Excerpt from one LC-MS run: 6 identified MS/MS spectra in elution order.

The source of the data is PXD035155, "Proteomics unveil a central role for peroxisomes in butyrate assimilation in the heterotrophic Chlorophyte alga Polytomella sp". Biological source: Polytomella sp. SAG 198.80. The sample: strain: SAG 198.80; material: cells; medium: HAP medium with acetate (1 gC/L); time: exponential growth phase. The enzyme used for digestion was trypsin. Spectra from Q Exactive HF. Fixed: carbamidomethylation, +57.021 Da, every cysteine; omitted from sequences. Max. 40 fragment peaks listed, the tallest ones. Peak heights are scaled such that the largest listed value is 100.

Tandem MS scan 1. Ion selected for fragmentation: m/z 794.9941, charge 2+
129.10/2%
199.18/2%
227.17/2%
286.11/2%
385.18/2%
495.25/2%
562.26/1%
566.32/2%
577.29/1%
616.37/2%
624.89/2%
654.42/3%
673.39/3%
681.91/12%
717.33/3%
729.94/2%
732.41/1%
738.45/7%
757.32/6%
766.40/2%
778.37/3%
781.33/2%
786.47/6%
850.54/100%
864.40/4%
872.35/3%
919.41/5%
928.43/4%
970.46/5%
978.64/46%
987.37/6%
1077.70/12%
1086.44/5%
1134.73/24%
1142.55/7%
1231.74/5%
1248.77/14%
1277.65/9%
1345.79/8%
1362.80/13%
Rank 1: ILNNGVKPVLLVGPR 99%
PTMs: none
Monoisotopic mass: 1587.9824 Da
Precursor neutral mass: 1587.974 Da
Fragment matches: y6 at 654.42, y8 at 850.54, y9 at 978.64, y10 at 1077.70, y11 at 1134.73, y12 at 1248.77, y12^2 at 624.89, y13 at 1362.80, y13^2 at 681.91, y14^2 at 738.45, b2 at 227.17, y12-NH3 at 1231.74, y12-NH3^2 at 616.37, y13-NH3 at 1345.79, y13-NH3^2 at 673.39, y14-NH3^2 at 729.94, b5-NH3 at 495.25, a2 at 199.18, prec-NH3^2 at 786.47, int. NNG at 286.11, int. NNGV at 385.18

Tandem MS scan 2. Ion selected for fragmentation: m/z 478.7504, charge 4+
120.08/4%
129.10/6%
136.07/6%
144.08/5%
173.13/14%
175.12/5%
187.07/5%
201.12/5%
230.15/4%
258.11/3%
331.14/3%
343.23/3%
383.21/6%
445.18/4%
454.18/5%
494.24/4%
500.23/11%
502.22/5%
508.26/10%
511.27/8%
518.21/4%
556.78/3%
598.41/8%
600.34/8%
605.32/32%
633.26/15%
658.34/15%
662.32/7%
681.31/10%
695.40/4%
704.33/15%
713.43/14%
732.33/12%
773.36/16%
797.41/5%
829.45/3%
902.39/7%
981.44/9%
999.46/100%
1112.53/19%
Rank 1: SIGEAITKLPEDFQAHR 99%
PTMs: none
Monoisotopic mass: 1910.9850 Da
Precursor neutral mass: 1910.972 Da
Fragment matches: y1 at 175.12, y3 at 383.21, y4 at 511.27, y5 at 658.34, y6 at 773.36, y8 at 999.46, y8^2 at 500.23, y9 at 1112.53, b2 at 201.12, y4-NH3 at 494.24, y8-H2O at 981.44, a2 at 173.13, a3 at 230.15, int. GE at 187.07, int. GEA at 258.11, int. ITK at 343.23, immonium F at 120.08

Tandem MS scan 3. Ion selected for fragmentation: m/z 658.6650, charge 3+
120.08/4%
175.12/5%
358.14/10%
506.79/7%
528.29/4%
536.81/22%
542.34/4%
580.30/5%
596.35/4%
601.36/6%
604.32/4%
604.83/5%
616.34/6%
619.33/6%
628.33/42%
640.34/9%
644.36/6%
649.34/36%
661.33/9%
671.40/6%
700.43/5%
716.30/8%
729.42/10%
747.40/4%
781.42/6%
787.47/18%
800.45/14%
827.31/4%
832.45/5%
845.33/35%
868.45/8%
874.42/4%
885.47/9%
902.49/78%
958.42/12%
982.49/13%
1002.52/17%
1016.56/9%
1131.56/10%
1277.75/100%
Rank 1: EVM(+15.99)FLQDLNSHENIIR 90%
PTMs: oxidation on M3
Monoisotopic mass: 1972.9677 Da
Precursor neutral mass: 1972.973 Da
Fragment matches: y1 at 175.12, y5 at 644.36, y6 at 781.42, y7 at 868.45, y8 at 982.49, b3-H2O at 358.14, immonium F at 120.08

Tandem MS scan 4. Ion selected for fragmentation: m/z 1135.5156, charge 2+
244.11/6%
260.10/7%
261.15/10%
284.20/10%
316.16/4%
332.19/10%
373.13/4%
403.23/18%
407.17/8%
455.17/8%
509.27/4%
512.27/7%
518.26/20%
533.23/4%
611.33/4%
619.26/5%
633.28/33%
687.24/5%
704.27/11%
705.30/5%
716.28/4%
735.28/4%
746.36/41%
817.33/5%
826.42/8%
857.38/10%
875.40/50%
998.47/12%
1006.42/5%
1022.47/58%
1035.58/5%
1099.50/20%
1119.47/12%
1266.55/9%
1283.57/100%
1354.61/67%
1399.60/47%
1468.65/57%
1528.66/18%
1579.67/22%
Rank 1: GLIADGM(+15.99)QNAFNFELDDAANK 99%
PTMs: oxidation on M7
Monoisotopic mass: 2269.0321 Da
Precursor neutral mass: 2269.017 Da
Fragment matches: y2 at 261.15, y3 at 332.19, y4 at 403.23, y5 at 518.26, y6 at 633.28, y7 at 746.36, y8 at 875.40, y9 at 1022.47, y11 at 1283.57, y12 at 1354.61, y13 at 1468.65, b3 at 284.20, y8-H2O at 857.38, y10-NH3 at 1119.47, y11-NH3 at 1266.55, y14-NH3 at 1579.67, b6-H2O at 509.27

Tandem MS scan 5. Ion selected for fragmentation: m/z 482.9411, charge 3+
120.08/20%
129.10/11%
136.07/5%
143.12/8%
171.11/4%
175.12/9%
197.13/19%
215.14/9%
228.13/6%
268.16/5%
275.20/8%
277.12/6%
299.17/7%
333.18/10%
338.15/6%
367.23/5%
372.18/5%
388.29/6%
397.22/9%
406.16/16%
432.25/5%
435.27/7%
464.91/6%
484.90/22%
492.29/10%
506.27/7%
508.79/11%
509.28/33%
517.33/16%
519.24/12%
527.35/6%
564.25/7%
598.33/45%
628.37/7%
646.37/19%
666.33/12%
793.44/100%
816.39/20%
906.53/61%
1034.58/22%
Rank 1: ELAVQIFEELKK 99%
PTMs: none
Monoisotopic mass: 1445.8130 Da
Precursor neutral mass: 1445.801 Da
Fragment matches: y2 at 275.20, y3 at 388.29, y4 at 517.33, y5 at 646.37, y6 at 793.44, y6^2 at 397.22, y7 at 906.53, y8 at 1034.58, y1-H2O at 129.10, y8-H2O^2 at 508.79, y8-NH3^2 at 509.28, a2 at 215.14, int. AV-CO at 143.12, int. AV at 171.11, int. VQ at 228.13, int. FE at 277.12, int. AVQ at 299.17, int. FEE at 406.16, int. IFEE at 519.24, immonium F at 120.08

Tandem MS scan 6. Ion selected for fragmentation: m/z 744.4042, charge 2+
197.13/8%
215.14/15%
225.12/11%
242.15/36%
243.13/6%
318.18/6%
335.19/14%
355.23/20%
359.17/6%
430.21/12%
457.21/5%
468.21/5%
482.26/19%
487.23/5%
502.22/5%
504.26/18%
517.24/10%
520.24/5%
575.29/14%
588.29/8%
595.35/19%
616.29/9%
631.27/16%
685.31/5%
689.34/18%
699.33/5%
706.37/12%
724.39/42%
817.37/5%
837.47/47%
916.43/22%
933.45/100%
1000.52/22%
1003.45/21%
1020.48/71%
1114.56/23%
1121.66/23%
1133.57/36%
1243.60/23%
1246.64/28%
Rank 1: LQLLSPFNAWNGK 99%
PTMs: none
Monoisotopic mass: 1486.7932 Da
Precursor neutral mass: 1486.794 Da
Fragment matches: y3 at 318.18, y4 at 504.26, y5 at 575.29, y6 at 689.34, y8 at 933.45, y9 at 1020.48, y10 at 1133.57, y11 at 1246.64, b2 at 242.15, b3 at 355.23, y4-NH3 at 487.23, y8-NH3 at 916.43, y9-NH3 at 1003.45, b2-NH3 at 225.12, int. PFN at 359.17, int. PFNA at 430.21, int. PFNAW at 616.29
Looks chimeric with: ELENYIELFSTK (2+, m/z 743.38): y3 at 335.19, y4 at 482.26, y5 at 595.35, y6 at 724.39, y7 at 837.47